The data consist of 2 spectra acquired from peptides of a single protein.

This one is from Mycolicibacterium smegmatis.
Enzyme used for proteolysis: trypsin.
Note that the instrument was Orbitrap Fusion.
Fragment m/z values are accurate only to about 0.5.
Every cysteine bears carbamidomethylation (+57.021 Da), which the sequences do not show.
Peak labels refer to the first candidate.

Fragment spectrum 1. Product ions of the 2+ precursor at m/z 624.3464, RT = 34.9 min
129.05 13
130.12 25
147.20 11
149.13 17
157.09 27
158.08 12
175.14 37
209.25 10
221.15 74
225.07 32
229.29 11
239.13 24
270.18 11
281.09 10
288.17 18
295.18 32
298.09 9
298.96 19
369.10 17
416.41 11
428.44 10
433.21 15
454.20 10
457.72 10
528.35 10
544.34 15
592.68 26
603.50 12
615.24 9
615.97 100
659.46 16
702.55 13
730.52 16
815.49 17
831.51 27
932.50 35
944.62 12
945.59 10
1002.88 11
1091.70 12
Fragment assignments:
129.05	a1
157.09	y1-18
175.14	y1
229.29	y2-17
416.41	b3-17
433.21	b3
528.35	b4-18 or y6-18
603.50	y7
702.55	y8 or b6
815.49	y9
944.62	y10
1002.88	b10
1091.70	y11
Candidate sequences:
1. RFELVGTAAGAR | 99%

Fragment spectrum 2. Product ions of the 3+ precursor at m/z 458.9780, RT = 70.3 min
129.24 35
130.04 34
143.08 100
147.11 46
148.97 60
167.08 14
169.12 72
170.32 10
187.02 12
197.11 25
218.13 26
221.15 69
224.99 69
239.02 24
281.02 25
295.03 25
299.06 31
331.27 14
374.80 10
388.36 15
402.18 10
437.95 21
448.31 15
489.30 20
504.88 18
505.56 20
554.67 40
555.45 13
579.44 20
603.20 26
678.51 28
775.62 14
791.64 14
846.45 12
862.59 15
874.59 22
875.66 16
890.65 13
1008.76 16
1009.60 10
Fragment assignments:
129.24	y1-18
143.08	a2
147.11	y1
218.13	y2
331.27	y3
448.31	y8(2+)
504.88	y9(2+)
554.67	y10(2+)
579.44	b11(2+)
603.20	y11(2+)
846.45	b8
1008.76	y9
1009.60	y9 isotope
Candidate sequences:
1. GIPVILRPVVLAK | 99%

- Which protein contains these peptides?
  UDP-N-acetylmuramate--L-alanine ligase (murC, A0R015).

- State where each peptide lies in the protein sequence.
  GIPVILRPVVLAK (98-110), RFELVGTAAGAR (327-338).

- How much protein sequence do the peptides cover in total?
  25 of 482 residues (5%).